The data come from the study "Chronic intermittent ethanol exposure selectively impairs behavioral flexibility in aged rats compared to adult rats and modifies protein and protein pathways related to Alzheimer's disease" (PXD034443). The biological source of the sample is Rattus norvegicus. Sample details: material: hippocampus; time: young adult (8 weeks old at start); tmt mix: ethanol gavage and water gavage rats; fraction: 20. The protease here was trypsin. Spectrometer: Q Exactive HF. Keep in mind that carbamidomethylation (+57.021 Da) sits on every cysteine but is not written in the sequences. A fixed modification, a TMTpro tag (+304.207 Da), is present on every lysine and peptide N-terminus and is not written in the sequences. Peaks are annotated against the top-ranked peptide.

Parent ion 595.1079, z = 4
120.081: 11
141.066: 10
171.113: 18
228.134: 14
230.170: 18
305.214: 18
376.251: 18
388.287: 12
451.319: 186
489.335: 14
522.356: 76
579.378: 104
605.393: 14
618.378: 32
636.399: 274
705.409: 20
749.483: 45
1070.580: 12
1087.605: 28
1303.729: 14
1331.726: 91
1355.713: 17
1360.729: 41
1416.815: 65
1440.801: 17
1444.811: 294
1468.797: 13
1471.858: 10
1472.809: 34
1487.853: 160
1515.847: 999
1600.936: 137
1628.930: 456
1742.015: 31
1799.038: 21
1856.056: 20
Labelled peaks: 451.319 is y1 | 522.356 is y2 | 579.378 is y3 | 636.399 is y4 | 749.483 is y5 | 376.251 is b1 | 489.335 is b2 | 618.378 is b3 | 705.409 is b4 | 1087.605 is b7 | 1331.726 is b9 | 1444.811 is b10 | 1515.847 is b11 | 1628.930 is b12 | 1742.015 is b13 | 1799.038 is b14 | 1856.056 is b15 | 1070.580 is b7-17 | 1303.729 is a9 | 1416.815 is a10 | 1487.853 is a11 | 1600.936 is a12 | 171.113 is LG internal | 228.134 is LGG internal | 120.081 is immonium F | 305.214 is whole tag
Possible sequences:
#1 ALESPERPFLAILGGAK	0.99
Formula: C97[13C]14H183N23[15N]4O29 | Precursor mass error: -0.0 ppm